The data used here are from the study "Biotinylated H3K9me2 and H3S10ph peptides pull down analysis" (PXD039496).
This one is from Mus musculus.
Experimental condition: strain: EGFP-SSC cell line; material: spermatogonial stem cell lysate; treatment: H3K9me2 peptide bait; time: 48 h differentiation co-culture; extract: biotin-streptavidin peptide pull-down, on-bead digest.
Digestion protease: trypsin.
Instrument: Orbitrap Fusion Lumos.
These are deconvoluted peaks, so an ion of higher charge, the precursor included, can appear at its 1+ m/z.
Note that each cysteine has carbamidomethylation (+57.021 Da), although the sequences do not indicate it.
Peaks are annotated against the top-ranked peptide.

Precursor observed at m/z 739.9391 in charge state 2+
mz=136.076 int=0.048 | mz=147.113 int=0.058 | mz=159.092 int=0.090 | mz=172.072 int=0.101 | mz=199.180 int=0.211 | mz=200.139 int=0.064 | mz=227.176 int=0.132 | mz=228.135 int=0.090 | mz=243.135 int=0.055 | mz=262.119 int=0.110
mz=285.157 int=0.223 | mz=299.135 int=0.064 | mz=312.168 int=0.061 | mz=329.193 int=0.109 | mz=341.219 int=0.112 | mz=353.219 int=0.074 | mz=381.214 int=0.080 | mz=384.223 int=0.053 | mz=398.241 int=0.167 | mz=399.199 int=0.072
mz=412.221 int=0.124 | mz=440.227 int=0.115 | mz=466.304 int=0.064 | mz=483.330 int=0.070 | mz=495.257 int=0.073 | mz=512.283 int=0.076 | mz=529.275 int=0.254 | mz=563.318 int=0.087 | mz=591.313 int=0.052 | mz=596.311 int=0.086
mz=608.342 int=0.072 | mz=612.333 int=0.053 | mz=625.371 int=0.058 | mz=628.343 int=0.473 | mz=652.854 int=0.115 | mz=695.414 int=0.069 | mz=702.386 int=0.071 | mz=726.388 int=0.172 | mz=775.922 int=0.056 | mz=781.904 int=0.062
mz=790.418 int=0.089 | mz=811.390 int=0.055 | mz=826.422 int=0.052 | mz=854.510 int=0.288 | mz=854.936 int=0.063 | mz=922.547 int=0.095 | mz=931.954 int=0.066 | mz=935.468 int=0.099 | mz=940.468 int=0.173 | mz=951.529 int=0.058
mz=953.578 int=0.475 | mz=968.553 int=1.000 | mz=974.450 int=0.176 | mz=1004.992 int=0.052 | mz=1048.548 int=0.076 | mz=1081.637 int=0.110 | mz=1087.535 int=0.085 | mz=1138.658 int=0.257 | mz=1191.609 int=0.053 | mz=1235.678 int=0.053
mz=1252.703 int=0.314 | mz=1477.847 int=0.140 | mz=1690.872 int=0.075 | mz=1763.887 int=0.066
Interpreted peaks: 329.193 y3; 529.275 y5; 628.343 y6; 854.510 y8; 968.553 y9; 1081.637 y10; 1138.658 y11; 1252.703 y12; 227.176 b2; 341.219 b3; 398.241 b4; 625.371 b6; 312.168 y3-NH3; 440.227 y4-H2O; 951.529 y9-NH3; 1235.678 y12-NH3; 381.214 b4-NH3; 608.342 b6-NH3; 199.180 a2; 172.072 int. NG; 200.139 int. LN-CO; 228.135 int. LN; 285.157 int. LNG; 399.199 int. NGIN
Likeliest peptide: LLNGINIIVAT(fo)PGR (fairly high, 90%)
Modifications: formylation on T11
Elemental formula: C66H115N19O19
Precursor error: +1.3 ppm
Bonds covered: 8 of 13
Residues whose order the peaks leave open: A10-T11, P12-R14